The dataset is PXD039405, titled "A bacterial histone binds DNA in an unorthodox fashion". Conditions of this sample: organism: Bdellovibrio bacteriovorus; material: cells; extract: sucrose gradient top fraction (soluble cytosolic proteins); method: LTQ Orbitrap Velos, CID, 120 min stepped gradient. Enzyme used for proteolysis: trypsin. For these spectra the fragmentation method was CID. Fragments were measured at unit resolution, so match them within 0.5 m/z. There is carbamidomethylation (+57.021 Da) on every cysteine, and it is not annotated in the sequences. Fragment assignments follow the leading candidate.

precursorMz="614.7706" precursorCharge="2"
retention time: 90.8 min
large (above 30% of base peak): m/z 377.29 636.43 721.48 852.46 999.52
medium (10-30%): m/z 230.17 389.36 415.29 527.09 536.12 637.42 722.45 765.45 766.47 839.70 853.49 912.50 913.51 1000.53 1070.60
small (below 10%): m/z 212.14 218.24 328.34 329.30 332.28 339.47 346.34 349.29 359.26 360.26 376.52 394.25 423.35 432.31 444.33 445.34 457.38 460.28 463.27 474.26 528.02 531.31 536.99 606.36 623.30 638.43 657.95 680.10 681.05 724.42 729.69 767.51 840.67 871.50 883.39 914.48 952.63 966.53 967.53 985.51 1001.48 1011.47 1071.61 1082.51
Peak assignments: 212.14 is b2-H2O, 218.24 is y2, 230.17 is b2, 328.34 is y3-H2O, 329.30 is y3-NH3, 346.34 is y3, 349.29 is a3, 359.26 is b3-H2O, 360.26 is b3-NH3, 377.29 is b3, 623.30 is b5, 721.48 is y6, 722.45 is y6 isotope, 852.46 is y7, 853.49 is y7 isotope, 883.39 is b7, 999.52 is y8, 1000.53 is y8 isotope, 1011.47 is b8, 1082.51 is b9
Sequences that fit:
1. DNFMDPYQAK	firm
Mods: none | Calculated mass: 1227.5230 Da | Precursor mass error: +2.9 ppm | Share of listed intensity explained: 52% | Bond coverage: 7 of 9 | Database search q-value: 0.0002 | Source protein: ATP-dependent Clp protease proteolytic subunit (clpP, Q6MH11) | Protein's organism: Bdellovibrio bacteriovorus | Precursor neutral mass: 1227.527 Da | Residues whose order the peaks leave open: D1-N2, P6-Y7